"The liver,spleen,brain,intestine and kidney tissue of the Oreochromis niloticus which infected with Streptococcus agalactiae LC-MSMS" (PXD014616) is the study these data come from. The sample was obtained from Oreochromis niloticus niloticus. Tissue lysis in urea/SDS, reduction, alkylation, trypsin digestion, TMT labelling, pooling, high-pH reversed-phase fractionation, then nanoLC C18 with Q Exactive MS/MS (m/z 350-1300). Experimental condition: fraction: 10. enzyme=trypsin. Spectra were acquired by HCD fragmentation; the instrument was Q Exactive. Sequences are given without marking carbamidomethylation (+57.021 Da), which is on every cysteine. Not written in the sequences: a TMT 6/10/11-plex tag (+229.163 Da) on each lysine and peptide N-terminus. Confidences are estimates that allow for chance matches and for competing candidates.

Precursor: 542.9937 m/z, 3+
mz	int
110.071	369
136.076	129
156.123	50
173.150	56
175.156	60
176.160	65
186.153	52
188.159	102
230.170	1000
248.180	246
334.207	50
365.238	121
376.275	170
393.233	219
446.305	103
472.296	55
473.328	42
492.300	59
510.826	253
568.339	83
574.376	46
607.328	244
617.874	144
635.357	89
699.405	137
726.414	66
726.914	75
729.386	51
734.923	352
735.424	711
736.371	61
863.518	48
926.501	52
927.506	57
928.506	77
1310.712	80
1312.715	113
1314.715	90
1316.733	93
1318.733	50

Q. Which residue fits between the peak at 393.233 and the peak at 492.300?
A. gap=99.067; residue=valine (V); residue mass=99.068

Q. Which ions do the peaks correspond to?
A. {"376.275": "y1 +K", "446.305": "y4(2+) +ASK", "510.826": "y5(2+) +E", "568.339": "y6(2+) +D", "617.874": "y7(2+) +V", "393.233": "b1 +Y", "492.300": "b2 +V", "607.328": "b3 +D", "736.371": "b4 +E", "365.238": "a1", "136.076": "immonium Y", "230.170": "cleaved tag"}

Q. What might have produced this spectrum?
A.
#1 YVDEASKK (very high, 99%)

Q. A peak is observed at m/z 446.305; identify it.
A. The peak at m/z 446.305 is the ion y4(2+), which here means the last 4 residues (ASKK), charge 2+.